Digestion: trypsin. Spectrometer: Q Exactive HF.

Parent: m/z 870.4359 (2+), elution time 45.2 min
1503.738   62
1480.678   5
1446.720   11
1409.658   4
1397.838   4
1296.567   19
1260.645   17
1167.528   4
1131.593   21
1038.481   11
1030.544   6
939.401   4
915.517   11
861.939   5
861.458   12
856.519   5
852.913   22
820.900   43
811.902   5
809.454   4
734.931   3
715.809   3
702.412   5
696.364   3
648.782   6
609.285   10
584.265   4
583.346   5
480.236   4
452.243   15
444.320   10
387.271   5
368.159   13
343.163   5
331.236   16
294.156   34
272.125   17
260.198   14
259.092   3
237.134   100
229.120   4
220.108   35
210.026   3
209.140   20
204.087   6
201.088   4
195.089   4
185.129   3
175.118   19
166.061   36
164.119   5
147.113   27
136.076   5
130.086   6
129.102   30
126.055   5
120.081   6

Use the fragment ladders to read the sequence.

The precursor's neutral mass is 1738.857 Da, given m/z 870.4359 and charge 2+.

y ladder as read from the C-terminus, with water plus a proton (19.018) as the base:
y1 147.113: +128.095 = K
y2 260.198: +113.085 = L/I
y3 331.236: +71.038 = A
y4 444.320: +113.084 = L/I
y6 702.412: +258.092 = perhaps E + E
y8 915.517: +213.105 = possibly G + R, or N + V
y9 1030.544: +115.027 = D
y10 1131.593: +101.049 = T
y11 1260.645: +129.052 = E
y12 1446.720: +186.075 = W
y13 1503.738: +57.018 = G
MH+ minus the last y ion: 236.13 = possibly H + V

The b ladder begins at 1.007 (a proton) and is read from the N-terminus:
b2 237.134: +236.127 = possibly H + V
b3 294.156: +57.022 = G
b4 480.236: +186.080 = W
b5 609.285: +129.049 = E
b? 939.401: +330.116 = residues not identified by this step
b? 1038.481: +99.080 = V
b? 1167.528: +129.047 = E
b? 1296.567: +129.039 = E
b? 1409.658: +113.091 = L/I
b? 1480.678: +71.020 = A
(MH+ - H2O) less the final b ion: 241.18 = possibly K + L/I

Given the precursor mass, the b ion at 939.401 and the y ion at 915.517 break bonds that are 114.05 apart: N

Sequence with mass gaps: <gap 236.127>GWETDNVEELALK. L = Leu or Ile.

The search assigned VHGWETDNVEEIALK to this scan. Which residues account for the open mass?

The gap of 236.127 is VH, calculated 236.127.
Its calculated mass is 1738.853 Da, and the precursor gives 1738.857.

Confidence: 0.99
Peaks accounted for: 129.10 is y1-H2O, 130.09 is y1-NH3, 147.11 is y1, 185.13 is int(IA), 195.09 is int(HG), 209.14 is a2, 229.12 is int(VE), 237.13 is b2, 259.09 is int(EE), 260.20 is y2, 294.16 is b3, 331.24 is y3, 343.16 is int(NVE), 444.32 is y4, 452.24 is a4, 480.24 is b4, 584.27 is b10(2+), 609.29 is b5, 648.78 is b11(2+), 702.41 is y6, 811.90 is y14-H2O(2+), 820.90 is y14(2+), 861.94 is precursor-NH3(2+), 915.52 is y8, 939.40 is b8, 1030.54 is y9, 1038.48 is b9, 1131.59 is y10, 1167.53 is b10, 1260.65 is y11, 1296.57 is b11, 1409.66 is b12, 1446.72 is y12, 1480.68 is b13, 1503.74 is y13